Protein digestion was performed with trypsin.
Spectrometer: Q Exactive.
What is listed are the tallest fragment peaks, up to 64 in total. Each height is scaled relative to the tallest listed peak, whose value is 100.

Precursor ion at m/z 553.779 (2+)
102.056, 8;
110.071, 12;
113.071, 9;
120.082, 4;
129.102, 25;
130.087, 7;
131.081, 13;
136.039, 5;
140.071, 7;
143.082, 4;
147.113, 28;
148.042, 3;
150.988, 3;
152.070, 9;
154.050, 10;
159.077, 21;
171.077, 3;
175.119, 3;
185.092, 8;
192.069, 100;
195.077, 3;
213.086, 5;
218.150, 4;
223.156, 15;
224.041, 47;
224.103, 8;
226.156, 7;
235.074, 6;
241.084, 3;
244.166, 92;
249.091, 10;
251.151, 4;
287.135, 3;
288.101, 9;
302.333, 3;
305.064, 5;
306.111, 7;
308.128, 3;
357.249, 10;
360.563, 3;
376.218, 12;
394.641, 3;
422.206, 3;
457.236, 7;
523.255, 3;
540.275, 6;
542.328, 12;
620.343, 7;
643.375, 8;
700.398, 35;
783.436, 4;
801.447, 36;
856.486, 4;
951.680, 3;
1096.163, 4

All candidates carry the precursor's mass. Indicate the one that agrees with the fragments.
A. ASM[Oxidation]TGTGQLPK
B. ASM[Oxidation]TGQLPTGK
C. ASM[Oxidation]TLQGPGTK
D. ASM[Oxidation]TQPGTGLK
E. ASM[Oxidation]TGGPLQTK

A: ASM[Oxidation]TGTGQLPK. b and y ions matched: 9 for A, 6 for B, 5 for C, 5 for D and 7 for E.

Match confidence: near certain
Fragment ions: 129.10: y1-H2O | 130.09: y1-NH3 | 131.08: a2 | 147.11: y1 | 159.08: b2 | 226.16: y2-H2O | 235.07: SM[Oxidation] internal | 244.17: y2 | 249.09: M[Oxidation]T internal | 287.14: TGQ internal | 288.10: b3-H2O | 306.11: b3 | 357.25: y3 | 542.33: y5 | 643.38: y6 | 700.40: y7 | 783.44: y8-H2O | 801.45: y8